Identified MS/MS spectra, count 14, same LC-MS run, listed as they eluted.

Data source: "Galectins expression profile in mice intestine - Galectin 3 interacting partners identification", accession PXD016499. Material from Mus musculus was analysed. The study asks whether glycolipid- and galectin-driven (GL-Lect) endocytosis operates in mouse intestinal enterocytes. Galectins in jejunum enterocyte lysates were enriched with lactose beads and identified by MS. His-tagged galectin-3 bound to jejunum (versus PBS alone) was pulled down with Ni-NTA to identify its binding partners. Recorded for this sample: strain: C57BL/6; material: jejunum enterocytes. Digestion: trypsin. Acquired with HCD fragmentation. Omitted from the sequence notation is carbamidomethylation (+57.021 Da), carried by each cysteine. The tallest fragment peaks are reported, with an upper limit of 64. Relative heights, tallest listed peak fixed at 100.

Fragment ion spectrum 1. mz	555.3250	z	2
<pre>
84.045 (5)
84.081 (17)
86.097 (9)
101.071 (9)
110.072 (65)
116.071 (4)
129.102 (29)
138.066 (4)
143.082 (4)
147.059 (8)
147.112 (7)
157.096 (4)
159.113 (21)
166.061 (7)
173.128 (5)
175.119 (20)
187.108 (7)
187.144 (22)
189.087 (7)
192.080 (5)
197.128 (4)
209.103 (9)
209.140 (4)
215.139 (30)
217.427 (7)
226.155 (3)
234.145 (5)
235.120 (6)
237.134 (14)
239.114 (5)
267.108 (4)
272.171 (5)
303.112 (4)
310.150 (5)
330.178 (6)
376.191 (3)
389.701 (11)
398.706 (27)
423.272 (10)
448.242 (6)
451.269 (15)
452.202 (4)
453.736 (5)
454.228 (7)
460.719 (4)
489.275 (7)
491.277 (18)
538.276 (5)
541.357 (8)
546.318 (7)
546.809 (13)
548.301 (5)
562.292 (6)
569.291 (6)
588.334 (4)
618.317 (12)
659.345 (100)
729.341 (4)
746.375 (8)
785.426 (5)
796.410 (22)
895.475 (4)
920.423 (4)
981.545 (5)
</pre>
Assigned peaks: 84.05 immonium E-H2O | 84.08 immonium K-NH3 | 86.10 immonium L/I | 175.12 y1 | 226.16 b2 | 272.17 y2 | 491.28 y8 2+ | 541.36 y4 | 546.32 precursor-H2O 2+ | 546.81 precursor-NH3 2+ | 569.29 b5 | 785.43 y6 | 981.55 y8
Possible identities:
  KPVEDLRPR - high, 90%

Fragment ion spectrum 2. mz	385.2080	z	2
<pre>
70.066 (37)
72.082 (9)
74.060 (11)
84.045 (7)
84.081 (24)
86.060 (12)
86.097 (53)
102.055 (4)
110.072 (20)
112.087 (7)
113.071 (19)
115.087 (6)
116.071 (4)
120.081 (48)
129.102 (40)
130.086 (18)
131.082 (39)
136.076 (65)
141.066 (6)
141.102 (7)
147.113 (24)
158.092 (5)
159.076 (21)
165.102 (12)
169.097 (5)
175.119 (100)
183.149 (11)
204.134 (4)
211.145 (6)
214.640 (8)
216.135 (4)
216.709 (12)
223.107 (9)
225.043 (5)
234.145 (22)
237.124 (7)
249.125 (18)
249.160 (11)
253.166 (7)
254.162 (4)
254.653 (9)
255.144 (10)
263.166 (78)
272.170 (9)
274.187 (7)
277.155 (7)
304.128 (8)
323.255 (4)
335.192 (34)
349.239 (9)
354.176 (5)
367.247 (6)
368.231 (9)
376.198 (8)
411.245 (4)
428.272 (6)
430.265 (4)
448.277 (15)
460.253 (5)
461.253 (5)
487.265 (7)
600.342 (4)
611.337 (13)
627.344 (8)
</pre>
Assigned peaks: 74.06 immonium T | 84.08 immonium K-NH3 | 86.10 immonium L/I | 129.10 y1-H2O | 130.09 y1-NH3 | 131.08 a2 | 136.08 immonium Y | 141.07 b2-H2O | 147.11 y1 | 159.08 b2 | 216.14 y2-H2O | 234.15 y2 | 304.13 b3-H2O | 335.19 y3 | 376.20 precursor-H2O 2+ | 430.27 y4-H2O | 448.28 y4 | 611.34 y5
Possible identities:
  GTYLTSK - very high, 99%

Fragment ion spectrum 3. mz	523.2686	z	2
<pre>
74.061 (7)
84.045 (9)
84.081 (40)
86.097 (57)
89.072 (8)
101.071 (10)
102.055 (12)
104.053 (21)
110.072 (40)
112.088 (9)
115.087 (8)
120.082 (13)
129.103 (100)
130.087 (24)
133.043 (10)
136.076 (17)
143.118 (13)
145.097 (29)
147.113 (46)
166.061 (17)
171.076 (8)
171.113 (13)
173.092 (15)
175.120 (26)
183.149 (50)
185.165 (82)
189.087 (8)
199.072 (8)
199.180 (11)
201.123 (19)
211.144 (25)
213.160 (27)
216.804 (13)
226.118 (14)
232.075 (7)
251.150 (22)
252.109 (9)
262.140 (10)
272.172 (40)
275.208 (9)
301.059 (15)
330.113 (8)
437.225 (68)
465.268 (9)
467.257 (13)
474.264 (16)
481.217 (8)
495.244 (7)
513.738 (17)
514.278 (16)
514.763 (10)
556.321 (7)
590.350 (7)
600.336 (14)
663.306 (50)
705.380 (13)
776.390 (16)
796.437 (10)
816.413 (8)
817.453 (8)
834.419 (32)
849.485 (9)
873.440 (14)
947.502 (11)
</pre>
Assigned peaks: 74.06 a1 | 84.05 immonium E-H2O | 86.10 immonium L/I | 102.06 immonium E | 112.09 immonium R-NH3 | 145.10 a2 | 173.09 b2 | 175.12 y1 | 437.23 y9 2+ | 663.31 y7 | 776.39 y8 | 873.44 y9
Possible identities:
  TAPLGSTGEGR - high, 90%
Looks chimeric with: VLEDSDLKK, charge 2, m/z 523.79; its peaks: 147.11 y1 | 213.16 b2 | 275.21 y2 | 590.35 y5 | 705.38 y6 | 834.42 y7 | 947.50 y8

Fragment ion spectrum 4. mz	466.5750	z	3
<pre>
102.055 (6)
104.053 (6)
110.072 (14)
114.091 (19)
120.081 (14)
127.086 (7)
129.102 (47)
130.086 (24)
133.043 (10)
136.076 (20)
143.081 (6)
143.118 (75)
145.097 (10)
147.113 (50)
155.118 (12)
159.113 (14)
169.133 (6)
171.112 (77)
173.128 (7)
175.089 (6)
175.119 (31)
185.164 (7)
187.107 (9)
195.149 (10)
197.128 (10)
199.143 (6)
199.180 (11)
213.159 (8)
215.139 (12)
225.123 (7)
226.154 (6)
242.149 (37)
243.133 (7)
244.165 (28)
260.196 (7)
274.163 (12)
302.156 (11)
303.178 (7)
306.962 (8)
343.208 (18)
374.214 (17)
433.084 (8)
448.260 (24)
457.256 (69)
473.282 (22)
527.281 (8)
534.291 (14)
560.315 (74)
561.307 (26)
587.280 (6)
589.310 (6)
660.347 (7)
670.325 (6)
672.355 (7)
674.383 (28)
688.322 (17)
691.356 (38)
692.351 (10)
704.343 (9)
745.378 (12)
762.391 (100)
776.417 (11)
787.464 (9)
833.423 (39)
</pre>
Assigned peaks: 102.06 immonium E | 129.10 y1-H2O | 130.09 y1-NH3 | 133.04 immonium C(cam) | 143.12 a2 | 147.11 y1 | 171.11 b2 | 187.11 y3 2+ | 226.15 y2-H2O | 244.17 y2 | 527.28 y5 | 534.29 y10 2+
Possible identities:
  LGCPSVEKPGEPK - very high, 99%

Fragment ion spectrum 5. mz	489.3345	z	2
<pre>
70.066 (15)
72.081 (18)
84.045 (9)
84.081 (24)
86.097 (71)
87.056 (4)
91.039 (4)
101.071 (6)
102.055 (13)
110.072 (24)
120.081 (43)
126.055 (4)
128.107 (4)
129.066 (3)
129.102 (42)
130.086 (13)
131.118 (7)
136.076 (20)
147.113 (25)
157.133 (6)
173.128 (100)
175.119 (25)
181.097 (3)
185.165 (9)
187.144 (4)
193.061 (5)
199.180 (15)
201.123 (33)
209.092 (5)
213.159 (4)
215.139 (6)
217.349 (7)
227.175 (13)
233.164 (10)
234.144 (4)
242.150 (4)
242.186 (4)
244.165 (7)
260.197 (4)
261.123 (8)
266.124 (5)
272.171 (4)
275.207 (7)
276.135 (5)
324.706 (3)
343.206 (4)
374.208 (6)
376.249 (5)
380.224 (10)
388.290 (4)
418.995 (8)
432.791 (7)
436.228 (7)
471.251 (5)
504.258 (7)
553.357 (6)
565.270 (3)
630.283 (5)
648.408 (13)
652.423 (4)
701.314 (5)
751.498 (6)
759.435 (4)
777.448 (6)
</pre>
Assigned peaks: 72.08 immonium V | 84.08 immonium K-NH3 | 86.10 immonium L/I | 110.07 immonium H | 175.12 y1 | 199.18 a2 | 227.18 b2 | 376.25 y6 2+ | 432.79 y7 2+ | 553.36 y4 | 652.42 y5 | 751.50 y6
Possible identities:
  ILVVHLKR - very high, 98%

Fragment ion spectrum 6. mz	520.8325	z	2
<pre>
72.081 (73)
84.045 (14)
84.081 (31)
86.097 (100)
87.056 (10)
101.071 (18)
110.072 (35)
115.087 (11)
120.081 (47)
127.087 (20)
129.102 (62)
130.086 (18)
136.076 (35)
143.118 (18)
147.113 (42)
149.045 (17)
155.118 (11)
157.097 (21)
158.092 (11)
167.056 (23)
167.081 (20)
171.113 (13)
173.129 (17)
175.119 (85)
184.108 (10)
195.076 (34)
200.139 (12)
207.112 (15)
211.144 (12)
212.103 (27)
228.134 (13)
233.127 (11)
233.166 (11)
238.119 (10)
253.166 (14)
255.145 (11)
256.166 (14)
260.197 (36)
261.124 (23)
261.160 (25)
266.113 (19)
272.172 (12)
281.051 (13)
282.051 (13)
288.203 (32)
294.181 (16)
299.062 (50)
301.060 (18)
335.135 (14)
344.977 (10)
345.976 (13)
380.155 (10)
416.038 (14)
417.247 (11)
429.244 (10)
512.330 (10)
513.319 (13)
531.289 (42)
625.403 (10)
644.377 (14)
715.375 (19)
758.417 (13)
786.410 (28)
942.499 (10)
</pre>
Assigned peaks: 84.05 immonium E-H2O | 86.10 immonium L/I | 101.07 immonium Q | 158.09 y1-NH3 | 175.12 y1 | 253.17 b2-NH3 | 625.40 b5
Possible identities:
  LRELLIQR - high, 90%

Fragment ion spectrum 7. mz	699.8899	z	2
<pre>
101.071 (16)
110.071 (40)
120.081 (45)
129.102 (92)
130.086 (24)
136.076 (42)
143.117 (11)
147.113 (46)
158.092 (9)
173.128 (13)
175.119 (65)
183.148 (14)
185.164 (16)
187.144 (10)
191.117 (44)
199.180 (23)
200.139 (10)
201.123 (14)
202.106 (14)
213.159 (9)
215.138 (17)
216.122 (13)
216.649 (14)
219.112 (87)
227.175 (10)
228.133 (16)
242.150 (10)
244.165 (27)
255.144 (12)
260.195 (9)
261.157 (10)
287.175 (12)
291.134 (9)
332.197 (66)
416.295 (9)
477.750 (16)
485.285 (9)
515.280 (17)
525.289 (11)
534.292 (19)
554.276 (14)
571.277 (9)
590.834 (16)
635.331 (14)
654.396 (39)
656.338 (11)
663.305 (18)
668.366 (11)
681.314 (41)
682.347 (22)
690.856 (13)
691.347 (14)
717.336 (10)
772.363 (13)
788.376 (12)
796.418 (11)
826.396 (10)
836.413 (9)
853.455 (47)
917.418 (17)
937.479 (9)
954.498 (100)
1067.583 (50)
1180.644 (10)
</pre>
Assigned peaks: 101.07 immonium Q | 120.08 immonium F | 129.10 y1-H2O | 130.09 y1-NH3 | 136.08 immonium Y | 147.11 y1 | 187.14 int. IT-CO | 191.12 a2 | 199.18 int. II-CO | 215.14 int. IT | 219.11 b2 | 227.18 int. II | 261.16 int. FI | 332.20 b3 | 477.75 y8 2+ | 525.29 y9-H2O 2+ | 534.29 y9 2+ | 590.83 y10 2+ | 668.37 y5 | 796.42 y6 | 836.41 y7-NH3 | 853.46 y7 | 937.48 y8-NH3 | 954.50 y8 | 1067.58 y9
Possible identities:
  AFIITGQTYTRK - very high, 99%

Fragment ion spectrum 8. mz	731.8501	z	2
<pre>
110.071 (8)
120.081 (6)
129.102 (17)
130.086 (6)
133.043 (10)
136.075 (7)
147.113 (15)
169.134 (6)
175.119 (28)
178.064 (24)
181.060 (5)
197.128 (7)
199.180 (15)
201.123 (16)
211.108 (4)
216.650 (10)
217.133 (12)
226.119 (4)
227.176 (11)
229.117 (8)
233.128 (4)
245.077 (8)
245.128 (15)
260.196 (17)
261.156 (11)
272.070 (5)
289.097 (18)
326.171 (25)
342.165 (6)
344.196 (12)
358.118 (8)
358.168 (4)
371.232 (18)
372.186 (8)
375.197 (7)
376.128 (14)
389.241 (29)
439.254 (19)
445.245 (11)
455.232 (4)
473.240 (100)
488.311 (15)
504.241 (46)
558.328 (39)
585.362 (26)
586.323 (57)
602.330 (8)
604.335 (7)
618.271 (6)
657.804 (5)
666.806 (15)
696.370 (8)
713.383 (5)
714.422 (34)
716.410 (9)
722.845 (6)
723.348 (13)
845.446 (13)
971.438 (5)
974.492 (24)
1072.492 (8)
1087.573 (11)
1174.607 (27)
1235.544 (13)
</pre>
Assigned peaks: 133.04 a1 | 175.12 y1 | 272.07 b2-NH3 | 289.10 b2 | 358.12 b3-H2O | 376.13 b3 | 716.41 y6 | 722.85 precursor-H2O 2+ | 845.45 y7 | 974.49 y8 | 1087.57 y9 | 1174.61 y10
Possible identities:
  CQSLEENNLSLR - very high, 99%

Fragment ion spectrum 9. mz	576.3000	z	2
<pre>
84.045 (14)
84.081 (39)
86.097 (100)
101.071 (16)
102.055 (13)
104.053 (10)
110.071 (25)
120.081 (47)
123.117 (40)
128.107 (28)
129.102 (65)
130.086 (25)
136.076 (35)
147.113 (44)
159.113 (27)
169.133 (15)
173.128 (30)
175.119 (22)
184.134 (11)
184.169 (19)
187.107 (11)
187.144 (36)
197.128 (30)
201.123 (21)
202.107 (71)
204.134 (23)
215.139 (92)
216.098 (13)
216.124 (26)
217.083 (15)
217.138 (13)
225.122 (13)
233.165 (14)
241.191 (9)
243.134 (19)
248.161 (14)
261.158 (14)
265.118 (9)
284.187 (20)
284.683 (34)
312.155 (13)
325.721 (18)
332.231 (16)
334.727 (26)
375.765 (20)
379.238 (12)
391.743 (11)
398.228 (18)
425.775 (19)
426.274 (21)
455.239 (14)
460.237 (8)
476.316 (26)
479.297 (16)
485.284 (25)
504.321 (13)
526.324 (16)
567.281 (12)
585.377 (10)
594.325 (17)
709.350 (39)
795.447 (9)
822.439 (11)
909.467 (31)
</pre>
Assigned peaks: 84.05 immonium E-H2O | 84.08 immonium K-NH3 | 86.10 immonium L/I | 102.06 a1 | 120.08 immonium F | 129.10 y1-H2O | 130.09 y1-NH3 | 147.11 y1 | 187.11 y2-NH3 | 204.13 y2 | 215.14 a2 | 225.12 b2-H2O | 243.13 b2 | 312.16 b3-H2O | 332.23 y3 | 455.24 y8 2+ | 479.30 y4 | 594.33 y5 | 709.35 y6 | 822.44 y7 | 909.47 y8
Possible identities:
  ELSLDDFKGK - very high, 99%

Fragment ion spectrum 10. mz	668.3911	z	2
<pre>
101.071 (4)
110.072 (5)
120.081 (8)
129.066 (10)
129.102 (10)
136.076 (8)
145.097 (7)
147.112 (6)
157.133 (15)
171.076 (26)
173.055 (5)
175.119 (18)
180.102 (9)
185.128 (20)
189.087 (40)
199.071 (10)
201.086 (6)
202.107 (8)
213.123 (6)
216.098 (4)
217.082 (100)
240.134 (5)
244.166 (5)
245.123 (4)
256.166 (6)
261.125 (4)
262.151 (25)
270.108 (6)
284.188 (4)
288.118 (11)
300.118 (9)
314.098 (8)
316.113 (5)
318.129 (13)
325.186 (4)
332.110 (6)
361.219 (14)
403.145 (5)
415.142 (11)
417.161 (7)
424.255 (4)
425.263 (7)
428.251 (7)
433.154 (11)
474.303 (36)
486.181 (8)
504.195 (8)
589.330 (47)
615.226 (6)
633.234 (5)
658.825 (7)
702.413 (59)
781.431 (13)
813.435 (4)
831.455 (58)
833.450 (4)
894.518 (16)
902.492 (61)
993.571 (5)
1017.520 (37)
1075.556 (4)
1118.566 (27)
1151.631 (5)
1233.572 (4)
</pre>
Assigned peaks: 101.07 immonium Q | 110.07 immonium H | 157.13 a2 | 175.12 y1 | 185.13 b2 | 256.17 b3 | 325.19 b4-H2O | 424.26 b5-H2O | 425.26 y3 | 781.43 y6 | 894.52 y7 | 993.57 y8
Possible identities:
  ALASVLLQDHIR - high, 90%
Looks chimeric with: TDTDAELDLVSR, charge 2, m/z 667.83; its peaks: 217.08 b2 | 262.15 y2 | 318.13 b3 | 361.22 y3 | 433.15 b4 | 474.30 y4 | 504.20 b5 | 589.33 y5 | 633.23 b6 | 702.41 y6 | 831.46 y7 | 902.49 y8 | 1017.52 y9 | 1118.57 y10

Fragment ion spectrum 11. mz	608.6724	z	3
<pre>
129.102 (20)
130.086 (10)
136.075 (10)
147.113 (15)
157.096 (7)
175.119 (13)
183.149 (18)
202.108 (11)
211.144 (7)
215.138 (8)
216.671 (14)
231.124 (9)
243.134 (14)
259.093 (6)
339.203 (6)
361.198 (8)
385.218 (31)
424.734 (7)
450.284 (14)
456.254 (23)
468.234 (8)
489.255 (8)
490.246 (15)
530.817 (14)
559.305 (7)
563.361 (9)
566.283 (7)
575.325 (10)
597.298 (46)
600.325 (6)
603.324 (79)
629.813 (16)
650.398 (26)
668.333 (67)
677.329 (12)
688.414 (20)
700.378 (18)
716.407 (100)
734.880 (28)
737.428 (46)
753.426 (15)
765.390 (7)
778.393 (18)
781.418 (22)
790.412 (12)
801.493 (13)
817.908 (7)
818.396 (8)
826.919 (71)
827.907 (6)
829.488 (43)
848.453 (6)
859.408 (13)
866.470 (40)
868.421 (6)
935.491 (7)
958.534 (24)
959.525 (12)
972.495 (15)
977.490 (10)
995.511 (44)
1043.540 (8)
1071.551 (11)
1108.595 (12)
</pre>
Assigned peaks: 129.10 y1-H2O | 130.09 y1-NH3 | 147.11 y1 | 215.14 int. EL-CO | 243.13 int. EL | 259.09 int. EE | 424.73 y7-H2O 2+ | 450.28 y3 | 456.25 b4 | 489.26 y8-H2O 2+ | 563.36 y4 | 575.33 a5 | 603.32 b5 | 650.40 y5 | 688.41 a6 | 716.41 b6 | 737.43 y6 | 801.49 a7 | 829.49 b7 | 848.45 y7-H2O | 866.47 y7 | 958.53 b8 | 995.51 y8 | 1108.60 y9
Possible identities:
  RGELFLLEESSIFRK - very high, 99%

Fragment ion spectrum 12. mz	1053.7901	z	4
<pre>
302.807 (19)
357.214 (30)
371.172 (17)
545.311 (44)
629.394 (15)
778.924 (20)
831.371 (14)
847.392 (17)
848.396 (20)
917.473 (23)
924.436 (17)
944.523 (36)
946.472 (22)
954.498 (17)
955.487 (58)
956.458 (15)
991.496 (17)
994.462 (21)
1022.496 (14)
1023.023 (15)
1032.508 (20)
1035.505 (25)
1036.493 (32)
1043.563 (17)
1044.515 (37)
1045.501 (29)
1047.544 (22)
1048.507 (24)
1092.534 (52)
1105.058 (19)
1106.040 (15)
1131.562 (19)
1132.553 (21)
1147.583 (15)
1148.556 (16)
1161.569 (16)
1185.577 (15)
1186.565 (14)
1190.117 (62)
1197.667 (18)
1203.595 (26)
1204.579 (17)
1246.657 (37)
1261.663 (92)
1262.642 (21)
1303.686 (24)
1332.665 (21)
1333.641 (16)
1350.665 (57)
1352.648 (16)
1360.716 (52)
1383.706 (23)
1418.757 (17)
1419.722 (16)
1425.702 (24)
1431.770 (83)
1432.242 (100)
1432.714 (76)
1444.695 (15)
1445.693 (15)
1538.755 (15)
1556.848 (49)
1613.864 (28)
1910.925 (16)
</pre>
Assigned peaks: 357.21 b3 | 371.17 int. PCI | 545.31 y5 | 917.47 b9 | 924.44 y8 | 946.47 y17-H2O 2+ | 955.49 y17 2+ | 1047.54 y19 2+ | 1092.53 y10 | 1105.06 y20 2+ | 1132.55 b11 | 1185.58 b12-H2O | 1186.57 b12-NH3 | 1190.12 y22 2+ | 1203.60 b12 | 1246.66 y23 2+ | 1262.64 y12 | 1332.67 b13-H2O | 1333.64 b13-NH3 | 1350.67 b13 | 1425.70 y13
Possible identities:
  EKVPGSYGVSQAFPCILGLDLAPHHIYGLPASEYPGLMK - high, 90%

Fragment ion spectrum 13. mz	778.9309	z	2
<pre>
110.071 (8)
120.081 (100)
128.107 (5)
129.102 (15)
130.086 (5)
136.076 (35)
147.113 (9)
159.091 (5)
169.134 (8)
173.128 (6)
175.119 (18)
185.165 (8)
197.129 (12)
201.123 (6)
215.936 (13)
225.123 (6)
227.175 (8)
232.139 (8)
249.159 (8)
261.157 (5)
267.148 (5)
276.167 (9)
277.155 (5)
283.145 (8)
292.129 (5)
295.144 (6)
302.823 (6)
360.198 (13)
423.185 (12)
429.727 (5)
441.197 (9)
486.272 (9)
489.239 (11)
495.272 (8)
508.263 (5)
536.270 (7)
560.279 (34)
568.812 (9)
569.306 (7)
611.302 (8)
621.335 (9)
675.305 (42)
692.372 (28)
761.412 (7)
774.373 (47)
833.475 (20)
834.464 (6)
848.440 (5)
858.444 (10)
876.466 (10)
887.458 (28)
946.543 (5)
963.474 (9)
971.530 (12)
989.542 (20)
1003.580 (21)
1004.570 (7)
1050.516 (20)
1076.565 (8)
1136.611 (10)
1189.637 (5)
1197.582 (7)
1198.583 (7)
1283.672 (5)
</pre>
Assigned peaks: 129.10 y1-H2O | 130.09 y1-NH3 | 147.11 y1 | 197.13 a2 | 225.12 b2 | 423.19 b4-H2O | 441.20 b4 | 536.27 b5-H2O | 611.30 b6 | 833.48 y8 | 1003.58 y10
Possible identities:
  (pyro)-QLESLGISLQTSGIK - high, 90%
Looks chimeric with: QLHELAPSIFFYLVDAEQGR, charge 3, m/z 778.40; its peaks: 175.12 y1 | 232.14 y2 | 360.20 y3 | 489.24 y4 | 560.28 y5 | 621.34 b5 | 675.31 y6 | 692.37 b6 | 774.37 y7 | 887.46 y8 | 989.54 b9 | 1050.52 y9 | 1136.61 b10 | 1197.58 y10 | 1283.67 b11

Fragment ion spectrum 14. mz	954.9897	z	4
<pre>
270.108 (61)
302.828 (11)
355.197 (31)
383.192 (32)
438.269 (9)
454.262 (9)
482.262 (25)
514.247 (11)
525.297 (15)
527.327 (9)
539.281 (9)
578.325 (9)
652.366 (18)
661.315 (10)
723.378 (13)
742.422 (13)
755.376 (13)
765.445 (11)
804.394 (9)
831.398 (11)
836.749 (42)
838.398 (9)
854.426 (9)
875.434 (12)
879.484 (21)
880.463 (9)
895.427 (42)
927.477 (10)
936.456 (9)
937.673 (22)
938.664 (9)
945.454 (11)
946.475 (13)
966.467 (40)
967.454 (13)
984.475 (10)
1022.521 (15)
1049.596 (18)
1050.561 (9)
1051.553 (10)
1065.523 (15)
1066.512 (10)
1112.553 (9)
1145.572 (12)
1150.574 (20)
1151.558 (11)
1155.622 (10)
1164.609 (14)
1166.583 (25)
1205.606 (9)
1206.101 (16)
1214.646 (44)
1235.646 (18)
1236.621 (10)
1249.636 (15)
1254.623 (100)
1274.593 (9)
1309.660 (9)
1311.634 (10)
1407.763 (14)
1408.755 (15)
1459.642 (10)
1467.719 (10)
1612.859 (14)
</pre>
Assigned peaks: 270.11 b3 | 355.20 a4 | 383.19 b4 | 454.26 a5 | 482.26 b5 | 525.30 y10 2+ | 527.33 y5 | 539.28 b6 | 652.37 b7 | 742.42 y7 | 765.45 b8 | 804.39 y22 3+ | 836.75 y23 3+ | 879.48 y8 | 984.48 y27 3+ | 1049.60 y10 | 1050.56 b11-H2O | 1112.55 y31 3+ | 1145.57 y32 3+ | 1164.61 y11 | 1206.10 y22 2+ | 1235.65 y12 | 1254.62 y23 2+ | 1467.72 y27-NH3 2+
Possible identities:
  DPGIVGLLTSDQLPPGHCIFYGMIADGIHTNPAALR - high, 90%